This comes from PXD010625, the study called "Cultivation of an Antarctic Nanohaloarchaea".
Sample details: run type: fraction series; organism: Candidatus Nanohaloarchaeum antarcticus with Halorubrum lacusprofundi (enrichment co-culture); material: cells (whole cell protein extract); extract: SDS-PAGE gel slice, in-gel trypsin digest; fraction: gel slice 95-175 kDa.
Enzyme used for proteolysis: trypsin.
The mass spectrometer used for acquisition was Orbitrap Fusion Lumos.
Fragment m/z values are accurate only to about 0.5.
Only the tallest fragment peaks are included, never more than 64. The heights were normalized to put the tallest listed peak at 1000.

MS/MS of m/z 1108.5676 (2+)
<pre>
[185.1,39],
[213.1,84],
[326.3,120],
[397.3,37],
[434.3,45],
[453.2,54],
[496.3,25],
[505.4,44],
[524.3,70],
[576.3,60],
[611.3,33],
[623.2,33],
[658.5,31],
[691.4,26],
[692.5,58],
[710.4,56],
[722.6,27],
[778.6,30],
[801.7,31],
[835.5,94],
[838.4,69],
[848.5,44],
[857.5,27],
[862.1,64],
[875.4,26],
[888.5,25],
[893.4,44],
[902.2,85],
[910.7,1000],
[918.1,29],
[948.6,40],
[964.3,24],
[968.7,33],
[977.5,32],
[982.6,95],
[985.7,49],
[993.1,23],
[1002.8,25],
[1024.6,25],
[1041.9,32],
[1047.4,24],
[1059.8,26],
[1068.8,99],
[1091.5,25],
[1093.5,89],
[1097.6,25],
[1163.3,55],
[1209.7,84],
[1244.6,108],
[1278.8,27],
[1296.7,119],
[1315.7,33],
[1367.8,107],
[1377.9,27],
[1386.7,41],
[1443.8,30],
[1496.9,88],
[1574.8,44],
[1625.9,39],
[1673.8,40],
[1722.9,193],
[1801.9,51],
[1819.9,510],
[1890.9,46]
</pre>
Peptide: LVLAPPEEASVQFGSDAAGMVK, 99%
Modifications: none
Calculated monoisotopic mass: 2215.1195 Da
Error: +0.5 ppm
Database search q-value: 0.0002
Observed mass: 2215.121 Da
Order not fixed by the main ion series: L1-V2, V11-Q12, G19-K22
Marked peaks:
- 910.7: y18++
- 1819.9: y18
- 1722.9: y17
- 326.3: b3
- 1296.7: y13
- 1367.8: y14
- 982.6: y10
- 835.5: y9
- 1093.5: y11-NH3
- 1496.9: y15
- 213.1: b2
- 1209.7: y12
- 862.1: y17++
- 576.3: y6
- 692.5: a7
- 1801.9: y18-H2O
- 1890.9: y19
- 434.3: y4
- 505.4: y5
- 185.1: a2
- 1625.9: y16
- 397.3: b4
- 778.6: y8
- 1278.8: y13-H2O
- 691.4: y7
- 1002.8: y20++